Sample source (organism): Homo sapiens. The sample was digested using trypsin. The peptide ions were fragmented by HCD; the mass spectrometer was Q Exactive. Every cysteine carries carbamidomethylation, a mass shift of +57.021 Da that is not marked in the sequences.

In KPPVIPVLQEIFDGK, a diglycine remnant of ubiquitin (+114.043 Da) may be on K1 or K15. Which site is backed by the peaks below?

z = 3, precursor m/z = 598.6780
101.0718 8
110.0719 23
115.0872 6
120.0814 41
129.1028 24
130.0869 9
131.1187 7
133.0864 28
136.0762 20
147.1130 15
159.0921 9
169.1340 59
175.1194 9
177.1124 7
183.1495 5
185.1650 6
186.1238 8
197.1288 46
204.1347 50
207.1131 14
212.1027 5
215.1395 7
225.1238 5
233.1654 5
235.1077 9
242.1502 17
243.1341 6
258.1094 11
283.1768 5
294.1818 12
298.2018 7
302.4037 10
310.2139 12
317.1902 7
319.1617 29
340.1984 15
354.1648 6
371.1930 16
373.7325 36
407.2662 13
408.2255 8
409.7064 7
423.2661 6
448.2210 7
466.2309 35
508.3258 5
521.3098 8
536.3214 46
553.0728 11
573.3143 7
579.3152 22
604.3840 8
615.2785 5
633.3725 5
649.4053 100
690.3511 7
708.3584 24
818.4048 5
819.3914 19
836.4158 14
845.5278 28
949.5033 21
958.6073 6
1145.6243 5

There is a fit between y2 at 204.1347, b4 at 536.3214 and b5 at 649.4053 and K1, and none between y2 at 204.1347, b4 at 536.3214 and b5 at 649.4053 and K15. Position of the modification: K1. Written out: K(gg)PPVIPVLQEIFDGK.

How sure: almost certain, 99%
Assignments: 101.07 imm Q, 120.08 imm F, 129.10 y1-H2O, 130.09 y1-NH3, 147.11 y1, 169.13 int PV-CO, 186.12 y2-H2O, 197.13 int PV, 204.13 y2, 215.14 int EI-CO, 225.12 int EI-H2O, 242.15 int LQ, 243.13 int EI, 258.11 int QE, 294.18 int PPV, 310.21 int PVI, 319.16 y3, 340.20 b2, 371.19 int LQE, 373.73 b6++, 407.27 int PPVI, 409.71 y7-H2O++, 423.27 b7++, 448.22 y4-H2O, 466.23 y4, 508.33 a4, 536.32 b4, 573.31 y10++, 579.32 y5, 649.41 b5, 690.35 y6-H2O, 708.36 y6, 818.40 y7-H2O, 819.39 y7-NH3, 836.42 y7, 845.53 b7, 949.50 y8, 958.61 b8, 1145.62 y10